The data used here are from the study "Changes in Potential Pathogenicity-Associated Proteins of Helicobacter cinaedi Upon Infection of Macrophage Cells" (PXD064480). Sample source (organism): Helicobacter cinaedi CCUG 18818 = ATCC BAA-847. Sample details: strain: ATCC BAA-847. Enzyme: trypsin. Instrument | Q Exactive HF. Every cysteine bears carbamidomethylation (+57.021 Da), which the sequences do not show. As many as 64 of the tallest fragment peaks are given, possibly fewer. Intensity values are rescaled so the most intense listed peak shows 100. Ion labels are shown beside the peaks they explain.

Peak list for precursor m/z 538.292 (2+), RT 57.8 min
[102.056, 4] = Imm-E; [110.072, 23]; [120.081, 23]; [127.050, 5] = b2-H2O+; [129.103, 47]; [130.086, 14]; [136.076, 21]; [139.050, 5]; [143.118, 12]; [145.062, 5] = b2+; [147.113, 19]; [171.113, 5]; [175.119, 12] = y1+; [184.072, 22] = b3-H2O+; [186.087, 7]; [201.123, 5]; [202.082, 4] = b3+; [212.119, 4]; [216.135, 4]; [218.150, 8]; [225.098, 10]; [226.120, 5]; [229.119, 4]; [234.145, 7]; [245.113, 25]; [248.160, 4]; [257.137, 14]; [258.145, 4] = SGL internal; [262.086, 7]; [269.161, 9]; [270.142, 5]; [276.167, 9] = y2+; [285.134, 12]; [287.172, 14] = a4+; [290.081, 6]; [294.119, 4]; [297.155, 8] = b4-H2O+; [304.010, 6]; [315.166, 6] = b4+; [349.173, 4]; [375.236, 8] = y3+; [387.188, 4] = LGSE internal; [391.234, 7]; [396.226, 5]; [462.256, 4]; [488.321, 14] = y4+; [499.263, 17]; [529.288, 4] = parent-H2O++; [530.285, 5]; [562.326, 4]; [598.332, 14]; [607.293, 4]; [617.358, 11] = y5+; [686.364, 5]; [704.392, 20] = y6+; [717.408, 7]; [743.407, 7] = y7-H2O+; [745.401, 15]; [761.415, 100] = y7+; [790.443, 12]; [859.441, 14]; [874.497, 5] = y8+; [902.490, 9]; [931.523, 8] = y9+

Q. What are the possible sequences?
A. GSGLGSELVTR
Probability correct: 99%
Not ruled out: n/a